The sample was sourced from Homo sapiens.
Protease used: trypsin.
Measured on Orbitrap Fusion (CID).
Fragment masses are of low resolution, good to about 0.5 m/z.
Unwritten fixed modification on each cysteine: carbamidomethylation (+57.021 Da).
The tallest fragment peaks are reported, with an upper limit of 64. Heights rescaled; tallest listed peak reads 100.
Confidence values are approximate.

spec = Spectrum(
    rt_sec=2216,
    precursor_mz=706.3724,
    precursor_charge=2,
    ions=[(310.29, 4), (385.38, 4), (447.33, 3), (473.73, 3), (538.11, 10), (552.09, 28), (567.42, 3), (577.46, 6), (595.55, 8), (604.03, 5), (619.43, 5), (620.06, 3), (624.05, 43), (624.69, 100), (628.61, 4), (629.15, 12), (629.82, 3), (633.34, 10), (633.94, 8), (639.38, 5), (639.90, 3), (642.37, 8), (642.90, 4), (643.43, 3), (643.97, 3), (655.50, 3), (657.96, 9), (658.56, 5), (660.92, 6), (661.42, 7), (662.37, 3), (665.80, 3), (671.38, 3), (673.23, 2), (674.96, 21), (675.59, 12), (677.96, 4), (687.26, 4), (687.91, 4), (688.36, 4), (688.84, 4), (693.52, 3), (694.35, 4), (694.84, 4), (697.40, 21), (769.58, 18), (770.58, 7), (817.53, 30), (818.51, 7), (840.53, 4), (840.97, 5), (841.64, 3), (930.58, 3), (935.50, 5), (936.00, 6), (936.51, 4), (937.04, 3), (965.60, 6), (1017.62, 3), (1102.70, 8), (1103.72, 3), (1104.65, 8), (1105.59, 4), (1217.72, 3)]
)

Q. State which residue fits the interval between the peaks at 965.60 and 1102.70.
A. The gap equals 137.10 and corresponds to histidine (H), which has a residue mass of 137.06.

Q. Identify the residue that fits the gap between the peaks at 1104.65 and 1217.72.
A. Measured gap 113.07 versus residue mass 113.08: a match to leucine or isoleucine (L/I).

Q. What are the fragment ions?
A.
y2	310.29
y3	447.33
b10^2+	552.09
a6	567.42
b6-H2O	577.46
b6	595.55
b11-H2O^2+	624.69
b11^2+	633.34
y11^2+	657.96
p-H2O^2+	697.40
y6	817.53
y6 isotope	818.51
y7	930.58
b9	965.60
y8	1017.62
b10	1102.70
b10 isotope	1103.72
y9	1104.65
y9 isotope	1105.59
y10	1217.72

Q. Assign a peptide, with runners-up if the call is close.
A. PPLSSIPCLHYK [99%]

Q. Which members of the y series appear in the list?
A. y2, y3, y6, y7, y8, y9, y10 and y11.

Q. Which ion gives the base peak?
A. At m/z 624.69 the ion is b11-H2O^2+, which denotes the first 11 residues (PPLSSIPCLHY), charge 2+ after loss of water.

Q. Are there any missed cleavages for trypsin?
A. Zero.